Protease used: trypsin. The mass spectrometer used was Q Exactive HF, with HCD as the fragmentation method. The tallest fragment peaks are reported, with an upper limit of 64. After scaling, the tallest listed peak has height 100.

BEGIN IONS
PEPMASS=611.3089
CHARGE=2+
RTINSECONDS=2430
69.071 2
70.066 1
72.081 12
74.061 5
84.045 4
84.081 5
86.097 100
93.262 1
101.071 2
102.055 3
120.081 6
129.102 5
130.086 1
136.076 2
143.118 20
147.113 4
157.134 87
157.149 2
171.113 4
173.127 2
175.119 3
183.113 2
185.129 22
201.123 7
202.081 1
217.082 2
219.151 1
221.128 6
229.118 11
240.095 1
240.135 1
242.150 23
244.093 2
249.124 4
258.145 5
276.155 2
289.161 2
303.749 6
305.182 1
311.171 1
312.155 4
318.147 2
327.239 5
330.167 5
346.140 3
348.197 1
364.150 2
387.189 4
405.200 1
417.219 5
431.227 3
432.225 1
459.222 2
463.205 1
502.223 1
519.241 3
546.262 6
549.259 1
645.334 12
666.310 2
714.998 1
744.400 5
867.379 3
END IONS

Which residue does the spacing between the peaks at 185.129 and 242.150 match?
Measured gap 57.021 versus residue mass 57.021: a match to glycine (G).

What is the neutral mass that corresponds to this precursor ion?
Subtract 1.00728 from the m/z and multiply the result by 2: 1220.603 Da.

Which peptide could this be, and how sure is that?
{"AIGISNFNEEK": 0.99}

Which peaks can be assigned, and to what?
* 86.097 = immonium L/I
* 157.134 = a2
* 242.150 = b3
* 185.129 = b2
* 143.118 = int. IG-CO
* 201.123 = int. IS
* 120.081 = immonium F
* 129.102 = y1-H2O
* 258.145 = y2-H2O
* 84.081 = immonium K-NH3
* 147.113 = y1
* 387.189 = y3-H2O
* 171.113 = int. IG
* 84.045 = immonium E-H2O
* 867.379 = y7
* 519.241 = y4
* 102.055 = immonium E
* 183.113 = int. IS-H2O
* 276.155 = y2
* 666.310 = y5
* 173.127 = int. IS-CO
* 244.093 = int. NE
* 130.086 = y1-NH3
* 405.200 = y3
* 202.081 = int. SN